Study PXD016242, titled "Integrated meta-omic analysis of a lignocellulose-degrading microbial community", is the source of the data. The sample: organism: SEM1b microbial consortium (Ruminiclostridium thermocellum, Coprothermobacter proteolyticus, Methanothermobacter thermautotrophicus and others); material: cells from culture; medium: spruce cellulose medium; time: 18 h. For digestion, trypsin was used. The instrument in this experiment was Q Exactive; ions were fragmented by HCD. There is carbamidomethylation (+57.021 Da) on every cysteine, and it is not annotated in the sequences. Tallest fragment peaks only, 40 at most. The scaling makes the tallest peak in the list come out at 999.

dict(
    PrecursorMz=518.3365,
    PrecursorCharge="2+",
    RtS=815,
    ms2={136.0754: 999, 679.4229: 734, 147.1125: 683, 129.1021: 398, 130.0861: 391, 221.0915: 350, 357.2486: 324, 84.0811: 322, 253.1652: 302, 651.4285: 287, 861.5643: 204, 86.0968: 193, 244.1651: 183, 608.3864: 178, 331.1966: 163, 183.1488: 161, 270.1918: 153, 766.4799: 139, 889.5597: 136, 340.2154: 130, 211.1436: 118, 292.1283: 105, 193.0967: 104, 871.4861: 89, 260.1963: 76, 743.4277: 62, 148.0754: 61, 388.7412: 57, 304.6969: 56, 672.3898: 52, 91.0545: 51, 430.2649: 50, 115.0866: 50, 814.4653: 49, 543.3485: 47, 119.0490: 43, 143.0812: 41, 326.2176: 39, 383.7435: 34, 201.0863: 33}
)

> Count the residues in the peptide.
It contains 10 residues.

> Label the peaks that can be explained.
y1 +K: 147.11
y2 +L: 260.20
y3 +P: 357.25
y8: 766.48
y8 2+: 383.74
b2 +LR: 270.19
b6: 608.39
b6 2+: 304.70
b7 +A: 679.42
b7 2+: 340.22
b8 2+ +P: 388.74
b9 +L: 889.56
y1-H2O: 129.10
y1-NH3: 130.09
b2-NH3: 253.17
a7: 651.43
a9: 861.56
int. PL-CO: 183.15
int. PL: 211.14
imm(K-NH3): 84.08
imm(L/I): 86.10

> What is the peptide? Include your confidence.
LRPALGAPLK [almost certain, 99%]

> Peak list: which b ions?
b2, b6, b7, b8 and b9.